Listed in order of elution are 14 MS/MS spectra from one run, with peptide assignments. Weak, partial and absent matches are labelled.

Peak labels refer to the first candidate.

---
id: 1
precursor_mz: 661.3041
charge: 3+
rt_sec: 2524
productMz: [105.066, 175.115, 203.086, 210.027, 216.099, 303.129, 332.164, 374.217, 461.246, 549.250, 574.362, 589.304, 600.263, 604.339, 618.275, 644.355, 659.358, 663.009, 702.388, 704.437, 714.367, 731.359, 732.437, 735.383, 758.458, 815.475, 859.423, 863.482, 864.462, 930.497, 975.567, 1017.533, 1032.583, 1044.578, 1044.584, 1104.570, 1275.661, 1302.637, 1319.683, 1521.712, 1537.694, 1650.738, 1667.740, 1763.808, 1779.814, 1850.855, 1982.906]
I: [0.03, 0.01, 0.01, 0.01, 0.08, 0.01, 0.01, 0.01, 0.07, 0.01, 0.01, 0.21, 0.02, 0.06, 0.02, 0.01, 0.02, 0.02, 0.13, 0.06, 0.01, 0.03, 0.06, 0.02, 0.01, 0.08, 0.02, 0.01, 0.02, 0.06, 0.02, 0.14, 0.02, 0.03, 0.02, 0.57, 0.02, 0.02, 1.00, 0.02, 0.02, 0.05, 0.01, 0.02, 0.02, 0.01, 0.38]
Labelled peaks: {"y5": 574.362, "y7 +GT": 732.437, "y8 +M": 863.482, "y14": 1521.712, "y15 +E": 1650.738, "y16 +L": 1763.808, "b3 +M(ox)AL": 332.164}
Leading candidate: M(ox)ALEGNDENEMGTTAVKR - moderate; M(ox)ALEGNDENEMGTTAVRK - very weak
Different peptides fit this precursor.
Measured neutral mass: 1980.890 Da
Probably mixed in: SQSSDLIQSAQR, charge 2, m/z 660.33; its peaks: b2 216.099, b3 303.129, y3 374.217, y4 461.246, y5 589.304, b6 618.275, y6 702.388, b7 731.359, y7 815.475, y8 930.497, y9 1017.533, y10 1104.570

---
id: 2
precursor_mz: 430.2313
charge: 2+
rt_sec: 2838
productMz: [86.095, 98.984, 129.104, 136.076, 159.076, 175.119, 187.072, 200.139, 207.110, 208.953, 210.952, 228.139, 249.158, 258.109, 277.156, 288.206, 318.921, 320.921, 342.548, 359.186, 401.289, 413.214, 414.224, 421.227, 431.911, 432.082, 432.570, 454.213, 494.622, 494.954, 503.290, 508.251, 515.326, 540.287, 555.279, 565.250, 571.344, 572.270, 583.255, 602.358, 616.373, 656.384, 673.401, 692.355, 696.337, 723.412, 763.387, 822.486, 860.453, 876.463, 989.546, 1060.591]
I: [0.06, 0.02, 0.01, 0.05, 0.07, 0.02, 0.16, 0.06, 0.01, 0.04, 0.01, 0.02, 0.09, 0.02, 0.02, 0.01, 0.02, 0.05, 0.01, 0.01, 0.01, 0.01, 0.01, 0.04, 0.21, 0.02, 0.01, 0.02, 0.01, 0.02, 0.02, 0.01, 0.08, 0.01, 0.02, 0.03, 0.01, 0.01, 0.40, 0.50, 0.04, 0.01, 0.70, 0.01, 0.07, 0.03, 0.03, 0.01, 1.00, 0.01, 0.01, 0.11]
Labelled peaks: {"y1 +R": 175.119, "y2 +L": 288.206, "y3 +L": 401.289, "y4 +N": 515.326, "y5 +S": 602.358, "y6 +A": 673.401, "b2 +DA": 187.072, "b3 +A": 258.109, "b6 +SNL": 572.270, "a2": 159.076, "precursor-H2O++": 421.227, "imm(L/I)": 86.095}
Leading candidate: DAASNLLR - strong
Theoretical neutral mass: 858.4559 Da; Explained intensity: 40%; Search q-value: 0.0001; Measured neutral mass: 858.448 Da

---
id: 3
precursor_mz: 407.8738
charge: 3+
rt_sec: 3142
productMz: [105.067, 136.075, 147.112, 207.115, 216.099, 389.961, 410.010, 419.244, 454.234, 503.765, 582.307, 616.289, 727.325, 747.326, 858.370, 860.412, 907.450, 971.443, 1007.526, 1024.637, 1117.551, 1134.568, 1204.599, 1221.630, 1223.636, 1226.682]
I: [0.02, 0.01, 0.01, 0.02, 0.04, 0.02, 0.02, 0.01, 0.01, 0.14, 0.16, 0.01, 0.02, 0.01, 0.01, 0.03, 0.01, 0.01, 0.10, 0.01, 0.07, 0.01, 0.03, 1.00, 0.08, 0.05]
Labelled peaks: {"y1 +K": 147.112, "y7": 907.450, "y7++": 454.234, "y8++ +V": 503.765, "y9 +Q": 1134.568, "b2 +SQ": 216.099, "y9-NH3": 1117.551}
Leading candidate: SQVNMRDMLK - strong
Theoretical neutral mass: 1220.6006 Da; Explained intensity: 15%; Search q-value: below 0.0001; Measured neutral mass: 1220.600 Da

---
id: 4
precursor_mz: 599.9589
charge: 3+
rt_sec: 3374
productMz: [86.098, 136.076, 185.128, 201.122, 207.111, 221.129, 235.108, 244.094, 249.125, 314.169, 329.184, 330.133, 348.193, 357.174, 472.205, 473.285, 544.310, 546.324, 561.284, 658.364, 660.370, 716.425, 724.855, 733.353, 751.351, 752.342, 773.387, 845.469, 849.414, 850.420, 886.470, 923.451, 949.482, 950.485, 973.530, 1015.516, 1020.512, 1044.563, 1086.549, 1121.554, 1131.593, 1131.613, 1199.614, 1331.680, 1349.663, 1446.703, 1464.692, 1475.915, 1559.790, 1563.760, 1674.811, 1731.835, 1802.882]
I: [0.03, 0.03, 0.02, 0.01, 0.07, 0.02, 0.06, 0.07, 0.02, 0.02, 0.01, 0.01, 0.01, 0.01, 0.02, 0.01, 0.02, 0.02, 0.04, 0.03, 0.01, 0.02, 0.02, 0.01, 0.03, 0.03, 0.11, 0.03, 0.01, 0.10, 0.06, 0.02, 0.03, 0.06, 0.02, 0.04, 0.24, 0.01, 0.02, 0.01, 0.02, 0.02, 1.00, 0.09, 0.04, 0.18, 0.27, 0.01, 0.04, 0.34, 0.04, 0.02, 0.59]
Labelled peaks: {"y7": 923.451, "y8 +P": 1020.512, "y9 +T": 1121.554, "y9++": 561.284, "y11 +DL": 1349.663, "y12 +D": 1464.692, "y13 +V": 1563.760, "b2 +AY": 235.108, "y12-H2O": 1446.703, "y13-H2O++": 773.387, "a2": 207.111, "AKE internal": 329.184, "imm(L/I)": 86.098, "imm(Y)": 136.076}
Leading candidate: AYVDDLTPEQAKEYR - strong
Theoretical neutral mass: 1796.8581 Da; Explained intensity: 36%; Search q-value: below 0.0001; Measured neutral mass: 1796.855 Da

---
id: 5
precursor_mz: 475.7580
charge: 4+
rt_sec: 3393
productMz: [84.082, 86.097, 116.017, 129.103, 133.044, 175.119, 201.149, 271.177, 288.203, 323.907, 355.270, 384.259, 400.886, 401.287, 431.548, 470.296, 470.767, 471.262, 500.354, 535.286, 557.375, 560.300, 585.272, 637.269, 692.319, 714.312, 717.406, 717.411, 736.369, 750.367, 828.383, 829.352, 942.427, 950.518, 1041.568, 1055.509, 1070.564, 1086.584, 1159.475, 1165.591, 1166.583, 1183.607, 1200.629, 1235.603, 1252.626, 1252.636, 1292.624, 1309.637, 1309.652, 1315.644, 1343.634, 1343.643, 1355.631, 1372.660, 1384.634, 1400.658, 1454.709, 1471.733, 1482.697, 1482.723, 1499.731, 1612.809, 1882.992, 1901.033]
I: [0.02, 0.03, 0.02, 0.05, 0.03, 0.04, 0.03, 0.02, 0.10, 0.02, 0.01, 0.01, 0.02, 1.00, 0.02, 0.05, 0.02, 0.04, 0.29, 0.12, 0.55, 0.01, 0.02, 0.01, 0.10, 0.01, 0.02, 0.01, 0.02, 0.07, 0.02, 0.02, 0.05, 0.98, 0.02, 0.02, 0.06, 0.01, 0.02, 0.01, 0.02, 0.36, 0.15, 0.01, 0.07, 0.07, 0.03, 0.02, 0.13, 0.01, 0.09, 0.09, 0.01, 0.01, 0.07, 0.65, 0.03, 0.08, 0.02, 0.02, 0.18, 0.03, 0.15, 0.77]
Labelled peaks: {"y1 +R": 175.119, "y2 +L": 288.203, "y3 +L": 401.287, "y3++": 201.149, "y4 +V": 500.354, "y5 +G": 557.375, "y6 +C(cam)": 717.406, "b3 +KLL": 355.270, "b4 +D": 470.296, "b9++": 470.767, "b10++ +E": 535.286, "b11 +N": 1183.607, "b12 +C(cam)": 1343.634, "b13 +G": 1400.658, "b14 +V": 1499.731, "b14++": 750.367, "b15 +L": 1612.809, "y2-NH3": 271.177, "y3-NH3": 384.259, "b11-H2O": 1165.591, "b11-NH3": 1166.583, "b13-NH3++": 692.319, "b14-NH3": 1482.697, "a12": 1315.644, "a13": 1372.660, "a14": 1471.733, "precursor-H2O++++": 471.262, "imm(K-NH3)": 84.082, "imm(L/I)": 86.097, "imm(C(cam))": 133.044}
Leading candidate: KLLDEGRAGENC(cam)GVLLR - very strong
Theoretical neutral mass: 1898.9996 Da; Explained intensity: 57%; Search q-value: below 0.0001; Measured neutral mass: 1899.003 Da

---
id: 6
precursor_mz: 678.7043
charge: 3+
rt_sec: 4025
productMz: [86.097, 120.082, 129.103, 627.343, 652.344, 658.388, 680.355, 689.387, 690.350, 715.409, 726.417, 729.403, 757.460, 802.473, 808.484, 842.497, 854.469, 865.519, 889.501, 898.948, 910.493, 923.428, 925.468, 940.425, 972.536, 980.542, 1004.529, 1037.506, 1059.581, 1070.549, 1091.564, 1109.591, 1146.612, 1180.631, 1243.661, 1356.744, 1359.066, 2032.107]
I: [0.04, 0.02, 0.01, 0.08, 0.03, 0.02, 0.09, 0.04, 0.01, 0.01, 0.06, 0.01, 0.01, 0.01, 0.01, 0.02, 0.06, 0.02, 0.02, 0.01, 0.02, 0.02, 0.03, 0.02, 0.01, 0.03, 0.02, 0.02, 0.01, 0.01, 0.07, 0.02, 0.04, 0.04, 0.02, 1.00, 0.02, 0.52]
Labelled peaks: {"y7": 808.484, "y8 +G": 865.519, "y9 +D": 980.542, "y10 +E": 1109.591, "y11 +A": 1180.631, "b5": 627.343, "b6 +V": 726.417, "b7 +Q": 854.469, "y1-H2O": 129.103, "y10-H2O": 1091.564, "b9-NH3": 1037.506, "imm(L/I)": 86.097, "imm(F)": 120.082}
Leading candidate: LRDLEVQAEDGTFAKLTK - strong
Theoretical neutral mass: 2033.0793 Da; Explained intensity: 19%; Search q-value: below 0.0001; Measured neutral mass: 2033.091 Da
Probably mixed in: LVLKEGTTVSDSLDELKGK, charge 3, m/z 678.04; its peaks: y6 689.387, y7 802.473, b8 842.497, y8 889.501, y9 1004.529

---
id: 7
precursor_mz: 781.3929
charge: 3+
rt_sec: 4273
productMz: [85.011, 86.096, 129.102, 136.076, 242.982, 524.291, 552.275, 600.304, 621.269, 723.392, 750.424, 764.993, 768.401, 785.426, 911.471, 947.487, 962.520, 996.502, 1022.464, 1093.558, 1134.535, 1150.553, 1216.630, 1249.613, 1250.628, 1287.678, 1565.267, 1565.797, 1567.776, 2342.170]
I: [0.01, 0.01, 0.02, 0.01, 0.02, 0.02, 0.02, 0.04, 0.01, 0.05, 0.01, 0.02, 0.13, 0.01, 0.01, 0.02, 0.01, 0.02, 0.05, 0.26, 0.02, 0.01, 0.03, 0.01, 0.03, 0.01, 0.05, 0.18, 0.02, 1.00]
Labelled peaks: {"y9": 996.502, "y10 +P": 1093.558, "b5": 552.275, "b9": 1022.464, "b10 +K": 1150.553, "b11 +V": 1249.613, "y1-H2O": 129.102, "precursor": 2342.170, "imm(L/I)": 86.096, "imm(Y)": 136.076}
Leading candidate: VDSHLYSGYKVPSNYDSLIGK - strong
Theoretical neutral mass: 2341.1590 Da; Explained intensity: 67%; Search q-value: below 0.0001; Measured neutral mass: 2341.157 Da

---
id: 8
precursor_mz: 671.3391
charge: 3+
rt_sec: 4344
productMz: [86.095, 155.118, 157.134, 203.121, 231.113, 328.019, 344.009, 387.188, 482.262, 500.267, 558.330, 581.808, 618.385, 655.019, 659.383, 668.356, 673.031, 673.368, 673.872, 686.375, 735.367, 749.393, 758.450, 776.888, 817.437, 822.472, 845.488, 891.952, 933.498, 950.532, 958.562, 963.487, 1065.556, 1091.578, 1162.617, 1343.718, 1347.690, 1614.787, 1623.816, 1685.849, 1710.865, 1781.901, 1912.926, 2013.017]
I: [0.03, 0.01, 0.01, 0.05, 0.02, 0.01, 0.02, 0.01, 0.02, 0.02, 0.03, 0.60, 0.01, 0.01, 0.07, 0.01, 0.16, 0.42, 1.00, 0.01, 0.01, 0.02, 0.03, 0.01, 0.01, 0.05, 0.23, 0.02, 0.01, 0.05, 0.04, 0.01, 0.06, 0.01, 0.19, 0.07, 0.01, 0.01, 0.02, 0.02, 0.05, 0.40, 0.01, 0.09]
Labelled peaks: {"y7": 735.367, "y9 +EV": 963.487, "y10 +K": 1091.578, "y15++": 776.888, "y16 +A": 1623.816, "y17 +S": 1710.865, "y18 +A": 1781.901, "y19 +M": 1912.926, "b2 +VM": 231.113, "a2": 203.121, "imm(L/I)": 86.095}
Leading candidate: VMASASSSSLKEVTMELGGK - strong
Theoretical neutral mass: 2010.9966 Da; Explained intensity: 16%; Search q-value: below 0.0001; Measured neutral mass: 2010.995 Da

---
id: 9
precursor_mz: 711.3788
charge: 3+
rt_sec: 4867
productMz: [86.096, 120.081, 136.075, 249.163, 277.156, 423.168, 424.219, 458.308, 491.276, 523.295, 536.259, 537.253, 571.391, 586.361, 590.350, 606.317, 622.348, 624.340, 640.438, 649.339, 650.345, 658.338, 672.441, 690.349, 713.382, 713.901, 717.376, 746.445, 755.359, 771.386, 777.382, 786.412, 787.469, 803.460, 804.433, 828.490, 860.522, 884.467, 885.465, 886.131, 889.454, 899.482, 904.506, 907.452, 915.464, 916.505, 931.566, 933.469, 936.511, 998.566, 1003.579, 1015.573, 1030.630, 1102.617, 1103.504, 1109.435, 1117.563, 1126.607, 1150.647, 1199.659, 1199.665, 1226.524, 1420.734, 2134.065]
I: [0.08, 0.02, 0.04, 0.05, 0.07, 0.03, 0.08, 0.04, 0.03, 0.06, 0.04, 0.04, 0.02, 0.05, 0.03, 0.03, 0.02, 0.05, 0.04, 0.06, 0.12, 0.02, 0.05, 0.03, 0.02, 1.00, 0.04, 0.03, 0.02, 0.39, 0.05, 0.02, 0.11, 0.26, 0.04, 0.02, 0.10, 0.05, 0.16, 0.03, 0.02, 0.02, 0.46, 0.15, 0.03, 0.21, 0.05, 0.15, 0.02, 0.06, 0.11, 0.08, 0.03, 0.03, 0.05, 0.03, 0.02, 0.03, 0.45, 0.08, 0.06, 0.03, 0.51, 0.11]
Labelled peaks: {"y4": 458.308, "y5 +I": 571.391, "y6 +T": 672.441, "y7 +D": 787.469, "y8 +E": 916.505, "y9 +V": 1015.573, "y10 +S": 1102.617, "y11 +P": 1199.665, "b7": 804.433, "b8 +E": 933.469, "b10 +PS": 1117.563, "y8-NH3": 899.482, "y9-NH3": 998.566, "b7-H2O": 786.412, "b8-H2O": 915.464, "imm(L/I)": 86.096, "imm(F)": 120.081}
Leading candidate: FQKVDVSEPSVEDTIGILR - very strong
Theoretical neutral mass: 2131.1161 Da; Explained intensity: 17%; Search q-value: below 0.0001; Measured neutral mass: 2131.115 Da
Probably mixed in: YMQILPPELC(cam)R, charge 2, m/z 710.36; its peaks: b3 423.168, b5 649.339, y6 771.386, y7 884.467

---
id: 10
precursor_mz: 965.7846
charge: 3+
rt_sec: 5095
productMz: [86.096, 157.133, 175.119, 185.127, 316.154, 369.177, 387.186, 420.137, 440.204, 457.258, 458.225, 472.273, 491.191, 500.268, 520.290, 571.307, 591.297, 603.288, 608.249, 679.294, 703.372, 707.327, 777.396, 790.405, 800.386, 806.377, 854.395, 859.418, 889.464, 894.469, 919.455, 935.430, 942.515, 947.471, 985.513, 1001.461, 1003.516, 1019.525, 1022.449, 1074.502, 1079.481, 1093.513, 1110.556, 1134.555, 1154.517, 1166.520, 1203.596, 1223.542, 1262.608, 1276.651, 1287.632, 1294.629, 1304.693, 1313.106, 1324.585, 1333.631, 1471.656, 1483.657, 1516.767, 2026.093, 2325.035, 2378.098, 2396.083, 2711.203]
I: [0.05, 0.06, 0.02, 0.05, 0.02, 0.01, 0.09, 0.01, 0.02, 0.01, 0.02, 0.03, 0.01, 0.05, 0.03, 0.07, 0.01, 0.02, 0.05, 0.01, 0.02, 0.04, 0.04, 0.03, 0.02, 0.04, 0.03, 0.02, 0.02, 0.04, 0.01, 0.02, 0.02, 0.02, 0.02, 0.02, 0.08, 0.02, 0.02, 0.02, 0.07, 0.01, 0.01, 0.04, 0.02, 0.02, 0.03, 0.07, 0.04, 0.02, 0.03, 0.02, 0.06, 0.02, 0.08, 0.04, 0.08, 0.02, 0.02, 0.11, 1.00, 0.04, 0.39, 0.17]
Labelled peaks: {"y1 +R": 175.119, "y4 +TML": 520.290, "y7 +GND": 806.377, "y8 +E": 935.430, "y9 +S": 1022.449, "y10 +G": 1079.481, "y11 +S": 1166.520, "y12 +G": 1223.542, "y13 +T": 1324.585, "y14 +F": 1471.656, "y22": 2325.035, "y23 +A": 2396.083, "y26 +SDI": 2711.203, "b2 +AI": 185.127, "b4 +SD": 387.186, "b5 +I": 500.268, "b6 +A": 571.307, "y22-NH3++": 1154.517, "y23-H2O": 2378.098, "b4-H2O": 369.177, "b15-H2O++": 777.396, "a2": 157.133, "a5": 472.273, "imm(L/I)": 86.096}
Leading candidate: AISDIAPAGMNHVFFTGSGSEGNDTMLR - very strong
Theoretical neutral mass: 2894.3327 Da; Explained intensity: 70%; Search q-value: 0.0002; Measured neutral mass: 2894.332 Da

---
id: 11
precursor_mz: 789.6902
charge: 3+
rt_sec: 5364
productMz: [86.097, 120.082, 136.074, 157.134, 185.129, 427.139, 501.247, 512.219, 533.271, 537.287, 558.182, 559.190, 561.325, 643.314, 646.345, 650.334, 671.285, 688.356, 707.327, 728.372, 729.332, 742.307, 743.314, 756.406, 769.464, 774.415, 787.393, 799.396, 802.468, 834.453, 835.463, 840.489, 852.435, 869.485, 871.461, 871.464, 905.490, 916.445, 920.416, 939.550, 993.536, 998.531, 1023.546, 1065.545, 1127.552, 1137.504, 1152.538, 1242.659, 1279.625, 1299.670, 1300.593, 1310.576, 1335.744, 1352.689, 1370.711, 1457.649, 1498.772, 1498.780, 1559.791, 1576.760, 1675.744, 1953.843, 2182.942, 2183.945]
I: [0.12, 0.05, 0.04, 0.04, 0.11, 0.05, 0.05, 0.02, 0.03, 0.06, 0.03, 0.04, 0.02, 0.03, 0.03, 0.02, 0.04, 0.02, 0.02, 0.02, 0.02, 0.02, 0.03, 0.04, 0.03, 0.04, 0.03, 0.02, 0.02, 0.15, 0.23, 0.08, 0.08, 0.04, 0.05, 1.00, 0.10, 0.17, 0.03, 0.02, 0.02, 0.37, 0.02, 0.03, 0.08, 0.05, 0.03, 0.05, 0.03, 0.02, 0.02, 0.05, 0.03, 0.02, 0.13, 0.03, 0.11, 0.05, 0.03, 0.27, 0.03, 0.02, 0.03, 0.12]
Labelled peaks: {"y4": 512.219, "y8": 916.445, "y11 +C(cam)SF": 1310.576, "y12 +F": 1457.649, "y12++": 729.332, "y14 +AF": 1675.744, "y16 +DY": 1953.843, "y19 +AGT": 2182.942, "b2 +LA": 185.129, "a2": 157.134, "imm(L/I)": 86.097, "imm(F)": 120.082, "imm(Y)": 136.074}
Leading candidate: LAAGTDYAFFC(cam)SFPGHISM(ox)MK - weak; LAAGTDYAFFC(cam)SFPGHISMM(ox)K - very weak
Positional isomers that this scan does not fully resolve.
Measured neutral mass: 2366.049 Da

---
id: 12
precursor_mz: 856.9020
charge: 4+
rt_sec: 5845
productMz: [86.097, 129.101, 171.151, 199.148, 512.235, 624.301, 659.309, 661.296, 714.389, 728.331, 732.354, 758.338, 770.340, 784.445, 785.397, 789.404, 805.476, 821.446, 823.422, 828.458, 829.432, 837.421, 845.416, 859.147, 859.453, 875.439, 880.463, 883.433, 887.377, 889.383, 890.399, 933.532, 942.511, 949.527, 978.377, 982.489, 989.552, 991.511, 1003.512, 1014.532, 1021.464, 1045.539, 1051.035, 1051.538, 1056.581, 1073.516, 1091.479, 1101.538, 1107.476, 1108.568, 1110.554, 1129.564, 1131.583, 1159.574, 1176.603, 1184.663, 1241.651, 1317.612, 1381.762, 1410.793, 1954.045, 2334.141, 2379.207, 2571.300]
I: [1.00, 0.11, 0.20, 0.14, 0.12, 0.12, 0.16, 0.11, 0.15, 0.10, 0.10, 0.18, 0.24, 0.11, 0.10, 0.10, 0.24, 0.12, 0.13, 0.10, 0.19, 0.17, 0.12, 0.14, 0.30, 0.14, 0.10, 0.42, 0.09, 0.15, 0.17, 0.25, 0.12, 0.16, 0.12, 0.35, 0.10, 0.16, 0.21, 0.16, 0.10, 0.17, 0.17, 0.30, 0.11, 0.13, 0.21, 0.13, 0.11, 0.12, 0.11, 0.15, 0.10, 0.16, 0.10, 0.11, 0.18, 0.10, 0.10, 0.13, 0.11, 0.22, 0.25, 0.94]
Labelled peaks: {"y7": 805.476, "y8 +Q": 933.532, "y21": 2334.141, "b9": 978.377, "b10 +L": 1091.479, "y1-H2O": 129.101, "y15-H2O++": 829.432, "y19-H2O++": 1045.539, "y20-NH3++": 1110.554, "PEGVE internal": 512.235, "imm(L/I)": 86.097}
Leading candidate: TTDVTGNC(cam)ELPEGVEM(ox)VM(ox)PGDNIQMTVTLIK - weak
Measured neutral mass: 3423.579 Da

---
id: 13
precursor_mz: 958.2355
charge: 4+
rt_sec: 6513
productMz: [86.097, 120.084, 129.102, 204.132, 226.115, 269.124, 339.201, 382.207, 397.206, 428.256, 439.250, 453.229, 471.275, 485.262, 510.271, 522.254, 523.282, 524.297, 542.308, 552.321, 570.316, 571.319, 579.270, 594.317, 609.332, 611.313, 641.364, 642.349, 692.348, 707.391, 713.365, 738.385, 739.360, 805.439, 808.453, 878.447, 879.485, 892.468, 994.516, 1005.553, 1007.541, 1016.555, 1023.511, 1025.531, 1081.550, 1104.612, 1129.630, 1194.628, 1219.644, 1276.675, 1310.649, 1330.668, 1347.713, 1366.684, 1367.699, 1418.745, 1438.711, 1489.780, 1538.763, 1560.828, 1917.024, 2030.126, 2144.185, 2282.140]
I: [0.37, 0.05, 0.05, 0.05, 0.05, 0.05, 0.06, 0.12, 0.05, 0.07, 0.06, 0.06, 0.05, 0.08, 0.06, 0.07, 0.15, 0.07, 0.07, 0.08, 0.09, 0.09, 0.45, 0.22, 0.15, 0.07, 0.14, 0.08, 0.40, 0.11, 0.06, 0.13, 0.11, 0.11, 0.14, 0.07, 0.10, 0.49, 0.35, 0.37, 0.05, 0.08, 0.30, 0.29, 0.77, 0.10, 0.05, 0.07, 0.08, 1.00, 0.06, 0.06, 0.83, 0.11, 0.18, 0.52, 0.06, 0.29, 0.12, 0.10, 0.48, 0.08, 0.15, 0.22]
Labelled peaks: {"y2 +GK": 204.132, "y5 +TFA": 523.282, "y6 +A": 594.317, "y8 +TL": 808.453, "y9 +A": 879.485, "y10 +D": 994.516, "y11 +S": 1081.550, "y12 +L": 1194.628, "y14 +GD": 1366.684, "y16 +TA": 1538.763, "b3 +GNP": 269.124, "b4 +I": 382.207, "b5 +Q": 510.271, "b6 +V": 609.332, "b7 +E": 738.385, "b10 +GDL": 1023.511, "b13 +PQV": 1347.713, "y1-H2O": 129.102, "b13-NH3": 1330.668, "PIQ internal": 339.201, "PQVGTQ internal": 611.313, "imm(L/I)": 86.097, "y14 isotope": 1367.699}
Leading candidate: GNPIQVEGDLPQVGTQAPEFTLTAGDLSDATLATFAGK - strong
Theoretical neutral mass: 3828.9058 Da; Explained intensity: 39%; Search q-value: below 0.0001; Measured neutral mass: 3828.913 Da

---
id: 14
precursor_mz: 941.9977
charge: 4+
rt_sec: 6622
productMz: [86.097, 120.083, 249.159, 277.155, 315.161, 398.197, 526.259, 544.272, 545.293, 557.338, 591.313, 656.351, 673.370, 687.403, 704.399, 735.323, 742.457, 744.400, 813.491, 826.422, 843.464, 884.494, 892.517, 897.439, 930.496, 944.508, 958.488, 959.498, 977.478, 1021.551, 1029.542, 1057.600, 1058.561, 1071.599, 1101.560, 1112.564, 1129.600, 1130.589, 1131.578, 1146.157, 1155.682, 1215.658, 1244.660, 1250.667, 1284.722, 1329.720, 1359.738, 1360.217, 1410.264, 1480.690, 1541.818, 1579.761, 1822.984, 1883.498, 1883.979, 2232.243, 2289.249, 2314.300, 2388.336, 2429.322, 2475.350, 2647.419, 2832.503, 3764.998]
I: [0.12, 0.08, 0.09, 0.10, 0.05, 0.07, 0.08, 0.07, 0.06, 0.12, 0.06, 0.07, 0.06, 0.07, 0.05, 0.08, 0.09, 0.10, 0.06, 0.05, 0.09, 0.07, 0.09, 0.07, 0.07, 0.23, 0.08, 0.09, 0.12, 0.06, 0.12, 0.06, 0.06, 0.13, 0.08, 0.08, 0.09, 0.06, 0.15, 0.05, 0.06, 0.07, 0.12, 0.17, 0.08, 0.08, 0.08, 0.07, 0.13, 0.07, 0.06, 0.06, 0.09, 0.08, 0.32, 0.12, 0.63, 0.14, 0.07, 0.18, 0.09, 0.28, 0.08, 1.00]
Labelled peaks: {"y5": 557.338, "y7 +GK": 742.457, "y8 +A": 813.491, "y12": 1155.682, "y21++": 1071.599, "y23 +TA": 2314.300, "y24 +D": 2429.322, "y25++ +A": 1250.667, "y26 +F": 2647.419, "y27++ +A": 1359.738, "y28++ +T": 1410.264, "b2 +LY": 277.155, "b5 +LNS": 591.313, "b6 +L": 704.399, "b9-H2O": 1029.542, "b10-NH3": 1101.560, "a2": 249.159, "precursor": 3764.998, "imm(L/I)": 86.097, "imm(F)": 120.083}
Leading candidate: LYLNSLNQTAFADTASLEATLRTDLSAAAGKPVSVR - strong
Theoretical neutral mass: 3763.9745 Da; Explained intensity: 42%; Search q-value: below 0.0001; Measured neutral mass: 3763.962 Da

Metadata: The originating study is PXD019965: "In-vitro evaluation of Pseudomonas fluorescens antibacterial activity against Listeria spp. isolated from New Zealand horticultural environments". Organism: Pseudomonas fluorescens. Pseudomonas fluorescens isolates from an apple packhouse that inhibit Listeria on solid media were profiled by whole-cell lysate proteomics to compare secretion system proteins, especially the type VI secretion system, among strains. Four strains were analysed. Sample conditions: material: cells; medium: BHI broth; time: 24 h growth; extract: whole-cell lysate, tryptic digest. Peptides were generated by digestion with trypsin. Tandem mass spectra were obtained on TripleTOF 6600.